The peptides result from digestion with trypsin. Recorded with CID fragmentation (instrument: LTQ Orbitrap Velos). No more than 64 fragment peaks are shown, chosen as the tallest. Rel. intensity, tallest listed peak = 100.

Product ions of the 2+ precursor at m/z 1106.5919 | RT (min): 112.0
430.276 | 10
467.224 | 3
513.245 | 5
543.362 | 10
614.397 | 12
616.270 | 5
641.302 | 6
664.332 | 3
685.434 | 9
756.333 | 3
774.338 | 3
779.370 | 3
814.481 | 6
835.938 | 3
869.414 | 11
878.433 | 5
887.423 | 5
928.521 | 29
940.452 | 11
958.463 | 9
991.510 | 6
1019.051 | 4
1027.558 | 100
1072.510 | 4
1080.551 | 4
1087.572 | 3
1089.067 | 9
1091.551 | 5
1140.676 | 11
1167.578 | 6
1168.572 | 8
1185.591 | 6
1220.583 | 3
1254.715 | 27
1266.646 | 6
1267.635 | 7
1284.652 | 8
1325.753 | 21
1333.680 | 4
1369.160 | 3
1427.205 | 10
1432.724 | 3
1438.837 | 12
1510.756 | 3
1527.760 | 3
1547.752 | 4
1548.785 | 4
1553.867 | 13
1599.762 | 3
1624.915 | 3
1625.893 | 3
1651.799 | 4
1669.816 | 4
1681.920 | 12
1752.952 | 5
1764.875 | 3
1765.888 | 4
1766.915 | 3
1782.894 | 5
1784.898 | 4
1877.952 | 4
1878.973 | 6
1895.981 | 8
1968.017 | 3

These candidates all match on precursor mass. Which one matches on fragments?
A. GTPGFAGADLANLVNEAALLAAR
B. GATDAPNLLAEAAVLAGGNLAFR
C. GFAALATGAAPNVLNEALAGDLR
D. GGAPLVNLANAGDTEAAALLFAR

A
Number of matched b and y ions: 25 for A, 0 for B, 2 for C and 0 for D.

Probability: 0.99
Fragment assignments: 1027.56 [y21++]; 928.52 [y9]; 1254.72 [y12]; 1325.75 [y13]; 1553.87 [y15]; 1681.92 [y17]; 614.40 [y6]; 1438.84 [y14]; 869.41 [b10-H2O]; 940.45 [b11-H2O]; 1140.68 [y11]; 430.28 [y4]; 543.36 [y5]; 685.43 [y7]; 958.46 [b11]; 1284.65 [b14]; 1168.57 [b13-NH3]; 1895.98 [b20]; 1267.64 [b14-NH3]; 1185.59 [b13]; 641.30 [b8-H2O]; 1266.65 [b14-H2O]; 1878.97 [b20-NH3]; 1167.58 [b13-H2O]; 814.48 [y8]; 1752.95 [y18]; 887.42 [b10]; 1782.89 [b19]; 513.25 [b6-H2O]; 1072.51 [b12]; 1765.89 [b19-NH3]; 1669.82 [b18]; 1877.95 [b20-H2O]; 1019.05 [y21-NH3++]; 1651.80 [b18-H2O]; 1527.76 [b16]; 756.33 [b9-H2O]; 774.34 [b9]; 1764.88 [b19-H2O]; 1624.92 [y16]